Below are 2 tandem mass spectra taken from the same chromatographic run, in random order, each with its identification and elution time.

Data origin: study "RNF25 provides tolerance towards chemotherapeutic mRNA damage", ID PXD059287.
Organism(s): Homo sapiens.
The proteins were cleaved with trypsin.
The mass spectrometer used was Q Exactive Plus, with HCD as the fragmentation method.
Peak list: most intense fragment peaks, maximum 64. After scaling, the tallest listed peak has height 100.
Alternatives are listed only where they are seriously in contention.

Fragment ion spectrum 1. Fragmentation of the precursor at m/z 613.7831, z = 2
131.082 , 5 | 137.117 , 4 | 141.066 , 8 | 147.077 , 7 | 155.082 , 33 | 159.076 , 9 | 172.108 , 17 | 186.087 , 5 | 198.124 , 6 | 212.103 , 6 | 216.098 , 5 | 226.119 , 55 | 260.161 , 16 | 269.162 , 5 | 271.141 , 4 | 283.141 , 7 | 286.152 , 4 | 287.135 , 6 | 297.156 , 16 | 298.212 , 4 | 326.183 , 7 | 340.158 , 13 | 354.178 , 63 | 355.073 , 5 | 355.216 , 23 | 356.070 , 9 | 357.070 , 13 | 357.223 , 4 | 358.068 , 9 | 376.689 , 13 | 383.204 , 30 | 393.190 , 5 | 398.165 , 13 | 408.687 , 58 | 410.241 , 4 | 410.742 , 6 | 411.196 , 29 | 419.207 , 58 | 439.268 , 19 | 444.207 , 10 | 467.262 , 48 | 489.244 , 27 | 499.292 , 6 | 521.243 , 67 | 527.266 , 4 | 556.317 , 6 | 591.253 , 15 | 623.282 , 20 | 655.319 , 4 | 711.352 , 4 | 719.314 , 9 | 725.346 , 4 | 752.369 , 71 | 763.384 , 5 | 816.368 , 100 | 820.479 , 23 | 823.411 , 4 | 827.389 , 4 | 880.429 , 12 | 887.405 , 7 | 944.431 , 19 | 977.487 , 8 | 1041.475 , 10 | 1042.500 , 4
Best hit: GGAPGAPQGDPM[+15.9949]R [99%]
Peak identities:
- 186.087: b3+
- 226.119: internal GAP
- 283.141: b4+
- 297.156: internal APQ
- 340.158: b5+
- 354.178: internal GAPQ
- 376.689: y7-CH4SO++
- 383.204: a6+
- 393.190: b6-H2O+
- 398.165: internal PQGD
- 408.687: y7++
- 411.196: b6+
- 419.207: y3+
- 444.207: y8++
- 489.244: y10-CH4SO++
- 521.243: y10++
- 591.253: y5+
- 655.319: y6-CH4SO+
- 719.314: y6+
- 752.369: y7-CH4SO+
- 816.368: y7+
- 823.411: y8-CH4SO+
- 880.429: y9-CH4SO+
- 887.405: y8+
- 944.431: y9+
- 977.487: y10-CH4SO+
- 1041.475: y10+
RT: 21.2 min

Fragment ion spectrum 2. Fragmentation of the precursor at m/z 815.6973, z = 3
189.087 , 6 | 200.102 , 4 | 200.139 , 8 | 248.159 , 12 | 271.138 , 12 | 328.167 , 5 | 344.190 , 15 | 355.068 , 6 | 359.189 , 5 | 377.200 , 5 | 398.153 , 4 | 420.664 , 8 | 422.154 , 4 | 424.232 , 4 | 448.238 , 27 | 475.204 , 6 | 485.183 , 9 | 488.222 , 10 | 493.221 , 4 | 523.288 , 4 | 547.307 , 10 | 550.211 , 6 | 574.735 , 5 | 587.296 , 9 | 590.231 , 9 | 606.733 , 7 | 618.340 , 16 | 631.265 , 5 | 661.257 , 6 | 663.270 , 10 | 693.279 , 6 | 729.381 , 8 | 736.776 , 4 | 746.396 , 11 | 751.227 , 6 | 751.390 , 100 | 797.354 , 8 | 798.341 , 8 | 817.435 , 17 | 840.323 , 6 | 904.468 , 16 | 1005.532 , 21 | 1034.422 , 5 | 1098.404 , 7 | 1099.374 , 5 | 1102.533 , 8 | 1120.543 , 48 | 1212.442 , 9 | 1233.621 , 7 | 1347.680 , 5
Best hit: TK[+114.0429]SDM[+15.9949]M[+15.9949]EENIDTSAQAVAETK [99%]
Peak identities:
- 189.087: internal TS
- 200.102: internal AQ
- 248.159: y2+
- 271.138: internal AQA
- 344.190: b2+
- 359.189: y3-H2O+
- 377.200: y3+
- 420.664: b6++
- 448.238: y4+
- 485.183: b7++
- 547.307: y5+
- 606.733: b9++
- 618.340: y6+
- 663.270: b10++
- 693.279: b5+
- 729.381: y7-NH3+
- 746.396: y7+
- 817.435: y8+
- 840.323: b6+
- 904.468: y9+
- 1005.532: y10+
- 1098.404: b8+
- 1102.533: y11-H2O+
- 1120.543: y11+
- 1212.442: b9+
- 1233.621: y12+
- 1347.680: y13+
RT: 34.3 min